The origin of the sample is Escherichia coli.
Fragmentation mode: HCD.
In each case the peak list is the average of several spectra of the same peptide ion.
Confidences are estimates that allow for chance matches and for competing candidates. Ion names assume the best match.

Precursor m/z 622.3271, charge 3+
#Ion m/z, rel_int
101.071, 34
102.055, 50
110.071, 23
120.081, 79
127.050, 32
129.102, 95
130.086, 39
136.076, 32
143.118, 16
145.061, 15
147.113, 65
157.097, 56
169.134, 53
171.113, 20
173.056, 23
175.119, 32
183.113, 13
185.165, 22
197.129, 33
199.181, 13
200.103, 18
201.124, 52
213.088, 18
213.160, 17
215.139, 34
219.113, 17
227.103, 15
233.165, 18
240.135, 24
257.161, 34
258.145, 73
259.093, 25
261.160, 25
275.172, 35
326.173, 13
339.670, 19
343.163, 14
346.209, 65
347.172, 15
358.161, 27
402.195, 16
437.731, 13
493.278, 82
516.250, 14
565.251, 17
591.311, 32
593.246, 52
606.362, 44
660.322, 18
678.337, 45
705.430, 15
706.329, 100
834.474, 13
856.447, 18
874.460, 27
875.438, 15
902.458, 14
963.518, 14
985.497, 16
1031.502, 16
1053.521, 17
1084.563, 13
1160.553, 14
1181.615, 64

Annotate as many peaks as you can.
mz,ion
147.11,y1 +K
275.17,y2 +Q
346.21,y3 +A
493.28,y4 +F
606.36,y5 +I
705.43,y6 +V
834.47,y7 +E
985.50,y8 +E(+21.98)
1084.56,y9 +V
1181.62,y10 +P
591.31,y10++
173.06,b2 +GD
343.16,b4 +LG
1031.50,b10
1160.55,b11 +E
129.10,y1-H2O
130.09,y1-NH3
257.16,y2-H2O
145.06,a2
258.15,a3
347.17,int FAQ
101.07,Imm-Q
102.06,Imm-E
120.08,Imm-F

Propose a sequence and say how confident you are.
GDLGVEIPVEEVIFAQK and a sodium ion in place of a proton (+21.982 Da), position not fixed by the fragments
Probability: 99%

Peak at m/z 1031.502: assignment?
The ion b10 gives the peak at m/z 1031.502; it corresponds to the first 10 residues (GDLGVEIPVE), charge 1+.

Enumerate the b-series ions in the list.
b2, b4, b10 and b11.

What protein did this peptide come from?
Pyruvate kinase I (pykF, P0AD61), residues 245 to 261.

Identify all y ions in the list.
y1, y2, y3, y4, y5, y6, y7, y8, y9 and y10.